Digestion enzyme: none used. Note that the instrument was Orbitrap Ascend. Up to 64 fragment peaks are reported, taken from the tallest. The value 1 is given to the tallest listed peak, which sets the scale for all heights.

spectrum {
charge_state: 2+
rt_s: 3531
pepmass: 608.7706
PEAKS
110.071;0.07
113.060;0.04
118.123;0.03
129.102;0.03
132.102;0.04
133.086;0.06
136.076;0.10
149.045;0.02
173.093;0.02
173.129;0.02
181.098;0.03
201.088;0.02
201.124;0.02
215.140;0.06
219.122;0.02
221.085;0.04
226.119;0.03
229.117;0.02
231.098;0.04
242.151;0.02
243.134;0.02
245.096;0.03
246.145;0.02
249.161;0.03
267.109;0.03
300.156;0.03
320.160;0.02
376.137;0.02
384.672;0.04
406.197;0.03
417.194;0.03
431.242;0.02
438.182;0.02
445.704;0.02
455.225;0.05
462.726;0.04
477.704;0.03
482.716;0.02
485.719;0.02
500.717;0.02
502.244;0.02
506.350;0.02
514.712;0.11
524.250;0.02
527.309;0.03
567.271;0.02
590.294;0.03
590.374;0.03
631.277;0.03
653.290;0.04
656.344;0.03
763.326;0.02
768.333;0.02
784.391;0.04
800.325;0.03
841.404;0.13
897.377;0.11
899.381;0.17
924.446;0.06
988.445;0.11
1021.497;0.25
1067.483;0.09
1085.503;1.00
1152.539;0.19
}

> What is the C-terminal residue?
Residue: leucine or isoleucine (L/I).

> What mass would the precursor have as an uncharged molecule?
By the relation M = (m/z − 1.00728) × 2, M is 1215.527 Da.

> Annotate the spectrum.
132.102 (y1 +L); 455.225 (y4 +HEG); 784.391 (y7 +SLE); 841.404 (y8 +G); 988.445 (y9 +M[+15.9949]); 1085.503 (y10 +P); 376.137 (b3 +MPM[+15.9949]); 899.381 (b8); 514.712 (b9(2+) +E); 300.156 (y3-18); 924.446 (y9-64); 485.719 (y9-18(2+)); 1021.497 (y10-64); 1067.483 (y10-18); 173.129 (internal SL-28); 201.124 (internal SL); 215.140 (internal LE-28); 243.134 (internal LE); 245.096 (internal PM[+15.9949]); 267.109 (internal EH); 631.277 (internal PM[+15.9949]GSLE); 110.071 (immonium H)

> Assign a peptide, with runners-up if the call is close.
MPM[+15.9949]GSLEHEGL
Estimated confidence: very strong

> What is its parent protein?
Protein mono-ADP-ribosyltransferase PARP10 (PARP10, Q53GL7), residues 352 to 362.

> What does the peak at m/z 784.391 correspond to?
m/z 784.391 is labelled y7, which refers to the last 7 residues (SLEHEGL), charge 1+.

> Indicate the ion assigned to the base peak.
m/z 1085.503 corresponds to y10, i.e. the last 10 residues (PMGSLEHEGL), charge 1+.

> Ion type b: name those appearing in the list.
b3, b8 and b9.